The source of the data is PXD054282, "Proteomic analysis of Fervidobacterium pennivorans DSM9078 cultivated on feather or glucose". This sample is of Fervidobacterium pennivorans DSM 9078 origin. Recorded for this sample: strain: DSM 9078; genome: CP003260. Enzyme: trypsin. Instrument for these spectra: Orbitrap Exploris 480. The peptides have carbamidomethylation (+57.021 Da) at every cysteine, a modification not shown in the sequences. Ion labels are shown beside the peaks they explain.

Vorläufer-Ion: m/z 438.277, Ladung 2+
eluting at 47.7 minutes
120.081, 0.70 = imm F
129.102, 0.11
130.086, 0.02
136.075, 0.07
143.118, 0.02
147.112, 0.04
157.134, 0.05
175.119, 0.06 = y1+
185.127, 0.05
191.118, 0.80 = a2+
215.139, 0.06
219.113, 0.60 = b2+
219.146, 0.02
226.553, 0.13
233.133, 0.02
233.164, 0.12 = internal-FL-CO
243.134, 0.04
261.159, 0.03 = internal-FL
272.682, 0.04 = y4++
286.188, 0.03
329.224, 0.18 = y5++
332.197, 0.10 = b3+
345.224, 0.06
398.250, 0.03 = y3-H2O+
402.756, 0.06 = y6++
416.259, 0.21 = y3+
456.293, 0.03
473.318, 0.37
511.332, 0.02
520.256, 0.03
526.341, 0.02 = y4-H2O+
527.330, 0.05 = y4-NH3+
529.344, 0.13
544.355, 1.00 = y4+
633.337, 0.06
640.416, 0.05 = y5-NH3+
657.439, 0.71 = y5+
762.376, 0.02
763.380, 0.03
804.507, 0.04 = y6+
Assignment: AFLKQLR (near certain, 98%)
Modifications: none | Calculated monoisotopic mass: 874.5389 Da | Share of listed intensity explained: 77% | Backbone bonds with an ion: 5 of 6 | Protein match: Isochorismatase family protein (ENT78_02890, A0A7V4KCJ7) | Position in protein: 48-54 | Protein's organism: Fervidobacterium pennivorans | Order not fixed by the main ion series: Q5-L6